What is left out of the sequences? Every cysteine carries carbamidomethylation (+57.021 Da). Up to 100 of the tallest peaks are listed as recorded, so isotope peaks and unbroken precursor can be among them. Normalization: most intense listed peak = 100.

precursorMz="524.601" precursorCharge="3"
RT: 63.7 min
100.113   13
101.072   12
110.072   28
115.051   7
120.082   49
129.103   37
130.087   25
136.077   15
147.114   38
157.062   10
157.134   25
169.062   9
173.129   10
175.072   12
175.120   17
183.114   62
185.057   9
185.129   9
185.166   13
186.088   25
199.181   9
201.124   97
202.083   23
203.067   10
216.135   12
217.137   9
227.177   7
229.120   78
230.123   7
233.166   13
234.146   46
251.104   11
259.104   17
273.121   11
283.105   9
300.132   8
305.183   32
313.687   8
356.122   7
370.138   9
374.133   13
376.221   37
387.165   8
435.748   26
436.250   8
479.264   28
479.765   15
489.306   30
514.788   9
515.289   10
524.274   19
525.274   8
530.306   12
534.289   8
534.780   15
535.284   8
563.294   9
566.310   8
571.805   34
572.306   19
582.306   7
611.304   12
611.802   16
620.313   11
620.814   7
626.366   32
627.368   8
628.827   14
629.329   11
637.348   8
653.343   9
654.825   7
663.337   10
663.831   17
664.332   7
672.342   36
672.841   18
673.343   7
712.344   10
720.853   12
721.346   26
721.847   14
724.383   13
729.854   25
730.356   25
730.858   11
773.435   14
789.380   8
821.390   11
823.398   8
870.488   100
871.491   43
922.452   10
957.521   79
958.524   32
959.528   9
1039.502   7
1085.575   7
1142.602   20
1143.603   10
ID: LDSNGQSPFHLAASK (99%)
Molecular formula: C68H106N20O23
Theoretical neutral mass: 1570.7740 Da
Organism: Homo sapiens
Stretches of unproven order: none
Fragment assignments: 101.072 Imm-Q, 110.072 Imm-H, 120.082 Imm-F, 129.103 y1-H2O, 130.087 y1-NH3, 147.114 y1, 157.134 internal LA-CO, 175.072 internal DS-CO, 185.057 internal DS-H2O, 185.129 internal LA, 186.088 internal GQ, 201.124 a2, 202.083 internal SN, 203.067 internal DS, 216.135 y2-H2O, 229.120 b2, 230.123 b2 isotope, 234.146 y2, 259.104 internal SNG, 273.121 internal GQS, 300.132 internal NGQ, 305.183 y3, 313.687 y6 2+, 374.133 internal DSNG, 376.221 y4, 387.165 internal SNGQ, 435.748 y8 2+, 436.250 y8 2+ isotope, 479.264 y9 2+, 479.765 y9 2+ isotope, 489.306 y5, 534.289 y10-H2O 2+, 534.780 y10-NH3 2+, 535.284 y10-NH3 2+ isotope, 563.294 y11-NH3 2+, 566.310 internal PFHLA, 571.805 y11 2+, 572.306 y11 2+ isotope, 620.313 y12-NH3 2+, 620.814 y12-NH3 2+ isotope, 626.366 y6, 627.368 y6 isotope, 628.827 y12 2+, 629.329 y12 2+ isotope, 637.348 internal PFHLAA, 663.337 y13-H2O 2+, 663.831 y13-NH3 2+, 664.332 y13-NH3 2+ isotope, 672.342 y13 2+, 672.841 y13 2+ isotope, 673.343 y13 2+ 2nd isotope, 720.853 y14-H2O 2+, 721.346 y14-NH3 2+, 721.847 y14-NH3 2+ isotope, 729.854 y14 2+, 730.356 y14 2+ isotope, 730.858 y14 2+ 2nd isotope, 773.435 y7, 870.488 y8, 871.491 y8 isotope, 957.521 y9, 958.524 y9 isotope, 959.528 y9 2nd isotope, 1085.575 y10, 1142.602 y11, 1143.603 y11 isotope

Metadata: The sample comes from Homo sapiens. Recorded for this sample: material: saliva; clinical group: healthy; fraction: 3. Digested with trypsin. Fragmentation: HCD.